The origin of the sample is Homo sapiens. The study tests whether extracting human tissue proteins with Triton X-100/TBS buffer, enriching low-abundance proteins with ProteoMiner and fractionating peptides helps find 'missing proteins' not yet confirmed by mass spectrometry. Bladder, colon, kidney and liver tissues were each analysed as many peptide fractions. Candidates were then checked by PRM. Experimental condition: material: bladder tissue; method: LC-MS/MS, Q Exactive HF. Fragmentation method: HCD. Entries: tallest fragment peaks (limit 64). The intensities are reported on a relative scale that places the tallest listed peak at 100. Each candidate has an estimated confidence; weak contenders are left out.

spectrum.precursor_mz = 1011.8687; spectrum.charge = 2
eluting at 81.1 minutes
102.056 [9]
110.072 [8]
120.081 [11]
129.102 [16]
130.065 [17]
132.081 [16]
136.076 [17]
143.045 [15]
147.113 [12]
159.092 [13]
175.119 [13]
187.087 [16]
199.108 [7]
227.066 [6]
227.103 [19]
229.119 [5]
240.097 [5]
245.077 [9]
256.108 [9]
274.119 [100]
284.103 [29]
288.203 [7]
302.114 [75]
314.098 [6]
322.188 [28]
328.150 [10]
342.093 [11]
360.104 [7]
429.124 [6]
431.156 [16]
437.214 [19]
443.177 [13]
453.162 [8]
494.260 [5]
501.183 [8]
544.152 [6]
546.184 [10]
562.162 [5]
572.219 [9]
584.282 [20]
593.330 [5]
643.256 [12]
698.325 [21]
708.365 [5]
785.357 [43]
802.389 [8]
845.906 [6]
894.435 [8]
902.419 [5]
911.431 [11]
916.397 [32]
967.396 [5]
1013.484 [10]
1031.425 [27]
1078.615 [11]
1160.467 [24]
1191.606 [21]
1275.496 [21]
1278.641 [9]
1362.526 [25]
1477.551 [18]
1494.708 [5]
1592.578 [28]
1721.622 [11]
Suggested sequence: DWEDDSDEDMSNFDRF, near certain, 99%
Modifications: none | Molecular formula: C84H111N21O36S | Monoisotopic mass: 2021.7221 Da | Matched intensity: 63%
Fragment annotation:
| m/z | ion |
|---|---|
| 102.056 | immonium E |
| 120.081 | immonium F |
| 159.092 | immonium W |
| 227.066 | int ED-H2O |
| 245.077 | int ED |
| 274.119 | a2 |
| 284.103 | b2-H2O |
| 302.114 | b2 |
| 322.188 | y2 |
| 342.093 | int EDD-H2O |
| 360.104 | int EDD |
| 431.156 | b3 |
| 437.214 | y3 |
| 546.184 | b4 |
| 572.219 | y9-NH3^2 |
| 584.282 | y4 |
| 698.325 | y5 |
| 785.357 | y6 |
| 916.397 | y7 |
| 1031.425 | y8 |
| 1160.467 | y9 |
| 1275.496 | y10 |
| 1362.526 | y11 |
| 1477.551 | y12 |
| 1592.578 | y13 |
| 1721.622 | y14 |